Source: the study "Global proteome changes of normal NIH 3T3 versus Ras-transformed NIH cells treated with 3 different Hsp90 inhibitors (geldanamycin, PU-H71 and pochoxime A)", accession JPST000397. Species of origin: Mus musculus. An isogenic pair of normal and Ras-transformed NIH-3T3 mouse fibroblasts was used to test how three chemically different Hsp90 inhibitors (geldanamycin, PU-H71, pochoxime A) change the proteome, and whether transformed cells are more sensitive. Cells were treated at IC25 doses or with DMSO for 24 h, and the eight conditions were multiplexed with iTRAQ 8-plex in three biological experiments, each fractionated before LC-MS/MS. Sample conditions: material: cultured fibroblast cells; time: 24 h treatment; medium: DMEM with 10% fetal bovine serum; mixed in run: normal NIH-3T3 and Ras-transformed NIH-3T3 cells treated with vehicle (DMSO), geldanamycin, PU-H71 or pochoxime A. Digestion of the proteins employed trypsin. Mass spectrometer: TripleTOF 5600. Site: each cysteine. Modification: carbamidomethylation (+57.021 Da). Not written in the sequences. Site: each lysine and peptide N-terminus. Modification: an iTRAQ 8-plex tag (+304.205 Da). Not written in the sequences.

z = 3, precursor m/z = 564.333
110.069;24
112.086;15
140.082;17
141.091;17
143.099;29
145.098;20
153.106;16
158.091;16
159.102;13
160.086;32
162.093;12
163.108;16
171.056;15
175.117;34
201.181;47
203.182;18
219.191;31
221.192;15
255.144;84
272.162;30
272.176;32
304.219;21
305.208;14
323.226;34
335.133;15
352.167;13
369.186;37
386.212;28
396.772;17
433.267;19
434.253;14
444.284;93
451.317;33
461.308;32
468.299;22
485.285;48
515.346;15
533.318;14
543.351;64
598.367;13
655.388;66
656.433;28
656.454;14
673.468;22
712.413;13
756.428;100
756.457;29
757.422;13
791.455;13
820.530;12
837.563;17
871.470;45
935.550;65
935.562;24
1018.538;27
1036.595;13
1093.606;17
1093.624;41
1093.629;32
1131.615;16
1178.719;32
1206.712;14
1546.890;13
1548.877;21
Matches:
  RVLFDTGLVNPR (0.99)
Chemical formula: C69[13C]7H127N22[15N]O20
Theoretical neutral mass: 1689.9833 Da
Intensity explained: 49%
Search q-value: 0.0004
Source protein: Nidogen-1 (Nid1, P10493)
Measured neutral mass: 1689.977 Da
Residues the ladder does not order: none
Peak annotations: immonium R-NH3 112.086; y1-NH3 158.091; y1 175.117; y2-NH3 255.144; internal TGL 272.162; y2 272.176; y3-NH3 369.186; y3 386.212; b1 461.308; y4 485.285; b2-NH3 543.351; y5 598.367; y6 655.388; b3-NH3 656.433; b3 673.468; y7 756.428; b4 820.530; y8 871.470; b5 935.562; y9 1018.538; b6 1036.595; b7 1093.629; y10 1131.615; a8 1178.719; b8 1206.712